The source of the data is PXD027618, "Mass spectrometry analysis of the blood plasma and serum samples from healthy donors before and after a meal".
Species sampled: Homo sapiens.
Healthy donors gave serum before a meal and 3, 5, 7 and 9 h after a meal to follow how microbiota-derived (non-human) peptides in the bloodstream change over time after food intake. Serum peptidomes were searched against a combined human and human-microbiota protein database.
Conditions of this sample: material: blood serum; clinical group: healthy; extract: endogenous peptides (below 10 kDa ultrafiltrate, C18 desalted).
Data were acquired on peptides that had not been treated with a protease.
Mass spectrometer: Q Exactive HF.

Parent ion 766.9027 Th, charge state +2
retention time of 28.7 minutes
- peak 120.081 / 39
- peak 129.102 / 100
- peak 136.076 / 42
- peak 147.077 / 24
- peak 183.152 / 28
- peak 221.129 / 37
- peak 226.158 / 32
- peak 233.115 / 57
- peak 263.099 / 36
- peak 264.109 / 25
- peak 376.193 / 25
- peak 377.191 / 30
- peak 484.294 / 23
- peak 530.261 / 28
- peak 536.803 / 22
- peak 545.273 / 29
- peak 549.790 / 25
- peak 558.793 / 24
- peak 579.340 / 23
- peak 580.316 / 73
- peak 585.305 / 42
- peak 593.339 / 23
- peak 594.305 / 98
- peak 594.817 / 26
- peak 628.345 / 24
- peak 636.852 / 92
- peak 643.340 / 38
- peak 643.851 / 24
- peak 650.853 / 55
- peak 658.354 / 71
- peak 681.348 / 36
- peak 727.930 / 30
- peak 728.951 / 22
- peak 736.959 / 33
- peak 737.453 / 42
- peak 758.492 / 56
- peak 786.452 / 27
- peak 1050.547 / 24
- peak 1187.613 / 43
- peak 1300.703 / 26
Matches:
- DGPKFLKSGDAAIVD: probable
Elemental formula: C68H109N17O23 | Calculated mass: 1531.7882 Da | Mass error: +1.7 ppm | Explained intensity: 34% | Bonds covered: 6 of 14 | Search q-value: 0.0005 | Order not shown by the fragments: D1-F5, S8-A11, V14-D15
Interpreted peaks:
233.115 → y2
545.273 → b5
658.354 → b6
786.452 → b7
558.793 → b11++
1187.613 → b12
594.305 → b12++
1300.703 → b13
650.853 → b13++
549.790 → b11-H2O++
585.305 → b12-H2O++
120.081 → imm(F)